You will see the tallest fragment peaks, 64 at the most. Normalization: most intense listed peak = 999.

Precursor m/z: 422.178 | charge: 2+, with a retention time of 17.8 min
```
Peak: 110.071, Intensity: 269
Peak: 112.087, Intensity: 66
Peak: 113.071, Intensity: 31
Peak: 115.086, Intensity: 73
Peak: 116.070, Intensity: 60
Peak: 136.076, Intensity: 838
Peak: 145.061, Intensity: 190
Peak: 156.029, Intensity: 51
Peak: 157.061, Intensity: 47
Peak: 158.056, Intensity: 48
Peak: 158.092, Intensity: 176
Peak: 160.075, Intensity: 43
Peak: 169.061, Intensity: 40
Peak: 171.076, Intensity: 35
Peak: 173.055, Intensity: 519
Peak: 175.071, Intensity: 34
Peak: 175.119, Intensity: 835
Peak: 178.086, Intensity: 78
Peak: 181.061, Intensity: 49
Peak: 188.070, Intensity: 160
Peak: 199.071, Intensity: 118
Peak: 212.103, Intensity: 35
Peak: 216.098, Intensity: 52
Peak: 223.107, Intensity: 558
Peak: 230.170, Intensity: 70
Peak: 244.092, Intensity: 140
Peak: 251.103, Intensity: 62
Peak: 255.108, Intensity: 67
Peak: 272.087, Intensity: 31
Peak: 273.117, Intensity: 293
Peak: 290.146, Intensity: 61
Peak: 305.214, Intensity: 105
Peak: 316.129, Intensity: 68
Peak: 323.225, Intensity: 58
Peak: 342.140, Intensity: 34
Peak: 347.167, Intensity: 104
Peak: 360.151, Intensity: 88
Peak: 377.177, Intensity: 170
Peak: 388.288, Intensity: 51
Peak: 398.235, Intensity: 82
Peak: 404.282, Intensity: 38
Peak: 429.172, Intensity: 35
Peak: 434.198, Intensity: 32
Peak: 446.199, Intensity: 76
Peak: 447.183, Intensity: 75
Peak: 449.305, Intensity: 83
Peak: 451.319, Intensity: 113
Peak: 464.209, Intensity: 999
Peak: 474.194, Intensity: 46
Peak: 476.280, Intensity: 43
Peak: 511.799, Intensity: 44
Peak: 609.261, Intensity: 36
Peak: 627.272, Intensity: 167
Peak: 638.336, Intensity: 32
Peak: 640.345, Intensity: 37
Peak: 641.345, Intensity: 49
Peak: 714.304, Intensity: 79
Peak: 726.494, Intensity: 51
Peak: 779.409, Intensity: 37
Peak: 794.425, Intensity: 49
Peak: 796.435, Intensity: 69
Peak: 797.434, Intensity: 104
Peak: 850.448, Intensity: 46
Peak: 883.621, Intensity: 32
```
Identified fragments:
112.09	R-NH3 immonium
136.08	Y immonium
157.06	int. SS-H2O
158.09	y1-NH3
175.07	int. SS
175.12	y1
199.07	b2-H2O
223.11	int. SY-CO
251.10	int. SY
273.12	y2-NH3
290.15	y2
360.15	y3-NH3
377.18	y3
446.20	y4-H2O
447.18	y4-NH3
464.21	y4
609.26	y5-H2O
627.27	y5
714.30	y6
Plausible peptides:
  (ac)-SSYSSDR (almost certain, 99%)
Modified residues: acetylation on the N-terminus
Chemical formula: C33H50N10O16
Monoisotopic mass: 842.3406 Da
Bond coverage: 6 of 6
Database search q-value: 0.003
Observed mass: 842.341 Da
Stretches of unproven order: none

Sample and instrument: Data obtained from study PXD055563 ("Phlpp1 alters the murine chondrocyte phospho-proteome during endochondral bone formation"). Sample origin: Mus musculus. The digesting enzyme was trypsin. MS/MS acquired on Orbitrap Fusion Lumos.